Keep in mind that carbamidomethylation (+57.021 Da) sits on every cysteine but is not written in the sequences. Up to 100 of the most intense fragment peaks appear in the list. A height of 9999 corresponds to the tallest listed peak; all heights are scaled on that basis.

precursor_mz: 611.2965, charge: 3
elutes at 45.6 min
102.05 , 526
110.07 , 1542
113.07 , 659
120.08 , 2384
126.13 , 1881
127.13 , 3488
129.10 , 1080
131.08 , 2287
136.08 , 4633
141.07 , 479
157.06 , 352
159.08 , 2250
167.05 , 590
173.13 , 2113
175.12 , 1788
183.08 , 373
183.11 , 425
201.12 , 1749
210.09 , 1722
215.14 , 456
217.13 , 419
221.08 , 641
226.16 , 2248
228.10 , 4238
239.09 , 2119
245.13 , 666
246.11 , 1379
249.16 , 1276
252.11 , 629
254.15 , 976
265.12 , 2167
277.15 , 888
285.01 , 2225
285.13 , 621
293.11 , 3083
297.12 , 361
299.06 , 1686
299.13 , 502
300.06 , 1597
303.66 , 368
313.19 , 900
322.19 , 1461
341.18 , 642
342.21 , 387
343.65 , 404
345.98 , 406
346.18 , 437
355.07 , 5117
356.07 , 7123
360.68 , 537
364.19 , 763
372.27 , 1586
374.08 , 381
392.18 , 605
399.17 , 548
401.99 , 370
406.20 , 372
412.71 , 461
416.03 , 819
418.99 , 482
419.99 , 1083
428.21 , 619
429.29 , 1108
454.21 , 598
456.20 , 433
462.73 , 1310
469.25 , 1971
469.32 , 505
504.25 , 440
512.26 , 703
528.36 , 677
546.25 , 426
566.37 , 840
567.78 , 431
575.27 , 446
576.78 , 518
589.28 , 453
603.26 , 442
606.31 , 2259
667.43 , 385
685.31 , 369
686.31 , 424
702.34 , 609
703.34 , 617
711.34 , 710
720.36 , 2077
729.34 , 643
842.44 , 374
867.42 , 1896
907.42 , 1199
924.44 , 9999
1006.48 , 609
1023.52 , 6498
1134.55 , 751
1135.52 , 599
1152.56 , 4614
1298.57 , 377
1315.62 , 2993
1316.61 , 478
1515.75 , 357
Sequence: ASSASLYEVGFNHFFR [99%]
Calculated mass: 1830.8689 Da
Source protein: Pyruvate dehydrogenase E1 component (aceE, A0AA45LD23)
Position in protein: 129-144
Protein's organism: Actinosynnema pretiosum
Matched peaks: 102.05 is imm. E; 110.07 is imm. H; 120.08 is imm. F; 131.08 is a_2; 136.08 is imm. Y; 141.07 is b_2-H2O; 159.08 is b_2; 173.13 is internal SL-CO; 175.12 is y_1; 183.11 is internal SL-H2O; 201.12 is internal SL; 228.10 is b_3-H2O; 246.11 is b_3; 249.16 is internal LY-CO; 252.11 is internal NH; 265.12 is internal YE-CO; 277.15 is internal LY; 285.13 is internal HF; 293.11 is internal YE; 299.13 is b_4-H2O; 303.66 is y_4++; 322.19 is y_2; 346.18 is internal SLY-H2O; 360.68 is y_5++; 364.19 is internal SLY; 392.18 is internal YEV; 399.17 is internal FNH; 406.20 is internal LYE; 454.21 is y_7-NH3++; 456.20 is internal GFNH; 462.73 is y_7++; 469.25 is y_3; 512.26 is y_8++; 546.25 is internal FNHF; 567.78 is y_9-H2O++; 576.78 is y_9++; 589.28 is y_4-NH3; 606.31 is y_4; 703.34 is y_5-NH3; 720.36 is y_5; 867.42 is y_6; 907.42 is y_7-NH3; 924.44 is y_7; 1006.48 is y_8-NH3; 1023.52 is y_8; 1134.55 is y_9-H2O; 1135.52 is y_9-NH3; 1152.56 is y_9; 1315.62 is y_10; 1515.75 is y_12

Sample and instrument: This one is from Actinosynnema pretiosum. Conditions of this sample: strain: ATCC 31280; material: mycelium cell lysate; genotype: wild type; extract: photoaffinity probe pull-down, streptavidin enrichment; tmt mix: dead-YNE control probe (126) and QG-YNE AP-3 probe (127). Digestion was done with trypsin. The peptide ions were fragmented by HCD; the mass spectrometer was Orbitrap Fusion Lumos.